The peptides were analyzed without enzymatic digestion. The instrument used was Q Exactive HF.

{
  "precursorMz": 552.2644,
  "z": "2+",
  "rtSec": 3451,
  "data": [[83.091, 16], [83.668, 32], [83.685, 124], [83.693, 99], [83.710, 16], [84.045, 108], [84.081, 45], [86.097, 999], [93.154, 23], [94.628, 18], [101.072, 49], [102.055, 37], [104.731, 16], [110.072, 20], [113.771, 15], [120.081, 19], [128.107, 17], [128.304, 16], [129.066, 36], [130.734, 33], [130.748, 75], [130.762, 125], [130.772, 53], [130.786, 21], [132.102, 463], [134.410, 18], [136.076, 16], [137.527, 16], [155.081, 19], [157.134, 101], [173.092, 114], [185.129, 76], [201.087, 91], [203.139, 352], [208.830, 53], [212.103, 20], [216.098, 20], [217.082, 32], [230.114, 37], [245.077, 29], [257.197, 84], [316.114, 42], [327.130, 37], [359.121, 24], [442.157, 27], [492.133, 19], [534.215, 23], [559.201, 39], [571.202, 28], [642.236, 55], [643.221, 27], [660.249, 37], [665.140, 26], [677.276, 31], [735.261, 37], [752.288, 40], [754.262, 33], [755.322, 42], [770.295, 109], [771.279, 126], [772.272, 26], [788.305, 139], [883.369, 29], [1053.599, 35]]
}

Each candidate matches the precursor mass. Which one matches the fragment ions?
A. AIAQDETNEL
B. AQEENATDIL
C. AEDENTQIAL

C (AEDENTQIAL). The b and y ion matches total 2 for A, 1 for B and 7 for C.

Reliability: 99%
Fragment ions: 132.102 y1; 203.139 y2; 201.087 b2; 316.114 b3; 559.201 b5; 660.249 b6; 788.305 b7; 185.129 y2-H2O; 642.236 b6-H2O; 643.221 b6-NH3; 770.295 b7-H2O; 771.279 b7-NH3; 173.092 a2; 212.103 TQ-H2O internal; 216.098 NT internal; 217.082 ED-CO internal; 230.114 TQ internal; 245.077 ED internal; 359.121 DEN internal; 84.045 immonium E-H2O; 86.097 immonium L/I; 101.072 immonium Q; 102.055 immonium E